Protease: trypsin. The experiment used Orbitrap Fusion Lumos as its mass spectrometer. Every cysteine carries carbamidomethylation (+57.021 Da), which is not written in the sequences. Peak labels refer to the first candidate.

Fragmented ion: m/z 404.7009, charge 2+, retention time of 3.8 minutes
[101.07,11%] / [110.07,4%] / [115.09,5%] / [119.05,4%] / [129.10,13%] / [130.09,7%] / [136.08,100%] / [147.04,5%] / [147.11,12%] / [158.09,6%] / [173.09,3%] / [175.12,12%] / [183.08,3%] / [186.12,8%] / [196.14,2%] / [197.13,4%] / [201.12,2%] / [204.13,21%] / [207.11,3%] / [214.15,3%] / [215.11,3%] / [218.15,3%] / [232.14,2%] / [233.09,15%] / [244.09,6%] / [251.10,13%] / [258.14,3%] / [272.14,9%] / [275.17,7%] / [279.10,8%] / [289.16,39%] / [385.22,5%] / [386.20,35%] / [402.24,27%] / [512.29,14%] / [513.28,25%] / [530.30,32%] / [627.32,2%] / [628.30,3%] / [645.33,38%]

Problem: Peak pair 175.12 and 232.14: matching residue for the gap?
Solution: The spacing of 57.02 matches glycine (G), whose residue mass is 57.02.

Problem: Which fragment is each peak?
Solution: 175.12 = y1 +R, 232.14 = y2 +G, 289.16 = y3 +G, 402.24 = y4 +L, 530.30 = y5 +Q, 645.33 = y6 +D, 279.10 = b2 +YD, 158.09 = y1-NH3, 215.11 = y2-NH3, 272.14 = y3-NH3, 385.22 = y4-NH3, 513.28 = y5-NH3, 627.32 = y6-H2O, 628.30 = y6-NH3, 251.10 = a2, 244.09 = int. DQ, 101.07 = Q immonium, 136.08 = Y immonium

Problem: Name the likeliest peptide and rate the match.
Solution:
1. YDQLGGR | firm, 99%

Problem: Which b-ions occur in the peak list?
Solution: b2.

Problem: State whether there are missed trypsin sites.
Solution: None.